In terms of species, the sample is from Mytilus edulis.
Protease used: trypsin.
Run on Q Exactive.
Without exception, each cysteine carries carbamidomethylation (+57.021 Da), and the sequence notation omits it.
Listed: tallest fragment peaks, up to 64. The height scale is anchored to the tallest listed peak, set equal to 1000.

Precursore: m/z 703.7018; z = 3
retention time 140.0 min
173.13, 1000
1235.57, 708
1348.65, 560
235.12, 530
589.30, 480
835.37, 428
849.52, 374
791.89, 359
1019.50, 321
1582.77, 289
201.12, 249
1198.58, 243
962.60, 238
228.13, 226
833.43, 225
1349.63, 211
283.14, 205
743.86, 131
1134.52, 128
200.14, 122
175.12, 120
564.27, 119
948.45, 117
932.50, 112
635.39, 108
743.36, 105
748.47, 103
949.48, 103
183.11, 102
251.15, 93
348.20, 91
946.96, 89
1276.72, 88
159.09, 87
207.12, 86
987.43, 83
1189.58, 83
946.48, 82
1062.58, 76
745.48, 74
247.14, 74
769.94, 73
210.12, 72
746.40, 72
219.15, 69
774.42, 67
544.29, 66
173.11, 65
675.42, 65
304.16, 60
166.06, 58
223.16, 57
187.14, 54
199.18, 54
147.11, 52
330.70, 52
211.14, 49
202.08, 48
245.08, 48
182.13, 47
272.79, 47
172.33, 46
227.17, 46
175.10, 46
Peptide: TVQVVPHITDAIMDWVER, 99%
Mods: none
Molecular formula: C94H149N25O28S
Error: +5.3 ppm
Intensity explained: 63%
Cleavages seen: 12 of 17
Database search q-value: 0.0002
Ions assigned:
159.09 → imm W
173.13 → a2
175.12 → y1
183.11 → b2-H2O
200.14 → internal VQ-CO
201.12 → b2
207.12 → internal PH-CO
228.13 → internal VQ
235.12 → internal PH
251.15 → internal HI
304.16 → y2
348.20 → internal PHI
589.30 → y4
743.36 → y12 2+
743.86 → y12 2+ iso1
791.89 → y13 2+
835.37 → y6
946.48 → y16-NH3 2+
948.45 → y7
1019.50 → y8
1134.52 → y9
1235.57 → y10
1348.65 → y11
1582.77 → y13